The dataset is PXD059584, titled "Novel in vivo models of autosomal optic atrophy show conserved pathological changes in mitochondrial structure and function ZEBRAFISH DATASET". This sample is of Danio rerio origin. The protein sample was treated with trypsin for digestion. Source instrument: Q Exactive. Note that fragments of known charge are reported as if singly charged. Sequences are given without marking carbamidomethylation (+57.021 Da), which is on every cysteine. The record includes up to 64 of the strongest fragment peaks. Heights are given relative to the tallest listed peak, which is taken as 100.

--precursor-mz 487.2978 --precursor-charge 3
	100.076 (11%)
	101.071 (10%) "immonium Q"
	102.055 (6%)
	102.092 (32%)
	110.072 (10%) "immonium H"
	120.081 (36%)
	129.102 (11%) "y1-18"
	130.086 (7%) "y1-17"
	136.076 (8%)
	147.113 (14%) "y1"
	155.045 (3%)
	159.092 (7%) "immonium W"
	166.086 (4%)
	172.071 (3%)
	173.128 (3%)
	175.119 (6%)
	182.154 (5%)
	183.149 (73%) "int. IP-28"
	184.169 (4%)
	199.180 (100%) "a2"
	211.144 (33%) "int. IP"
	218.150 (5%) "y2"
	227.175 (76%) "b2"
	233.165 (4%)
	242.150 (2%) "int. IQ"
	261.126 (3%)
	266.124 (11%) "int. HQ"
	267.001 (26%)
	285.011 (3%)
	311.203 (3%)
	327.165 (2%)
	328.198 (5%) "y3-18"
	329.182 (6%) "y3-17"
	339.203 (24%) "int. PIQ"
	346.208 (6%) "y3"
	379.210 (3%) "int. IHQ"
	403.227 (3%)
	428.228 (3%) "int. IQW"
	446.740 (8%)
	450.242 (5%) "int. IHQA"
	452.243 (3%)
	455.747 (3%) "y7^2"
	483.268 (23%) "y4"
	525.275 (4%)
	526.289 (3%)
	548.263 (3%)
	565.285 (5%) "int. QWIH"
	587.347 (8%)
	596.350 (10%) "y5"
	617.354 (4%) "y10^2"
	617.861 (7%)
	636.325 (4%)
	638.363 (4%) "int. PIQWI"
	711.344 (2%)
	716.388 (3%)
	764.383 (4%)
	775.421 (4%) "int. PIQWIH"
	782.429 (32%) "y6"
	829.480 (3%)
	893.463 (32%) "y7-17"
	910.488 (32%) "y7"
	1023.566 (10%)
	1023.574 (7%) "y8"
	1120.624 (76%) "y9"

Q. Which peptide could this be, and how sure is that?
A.
1) LLIPIQWIHQAK (0.99)

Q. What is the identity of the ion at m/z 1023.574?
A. It is y8 at m/z 1023.574: the last 8 residues (IQWIHQAK), charge 1+.

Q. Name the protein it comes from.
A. Nuclear pore complex protein Nup98-Nup96 (nup98, E7F981), residues 1611 to 1622.

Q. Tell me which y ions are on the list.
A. y1, y2, y3, y4, y5, y6, y7, y8, y9 and y10.

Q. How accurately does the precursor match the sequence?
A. The theoretical value, m/z 487.2976, yields a relative error of +0.3 ppm.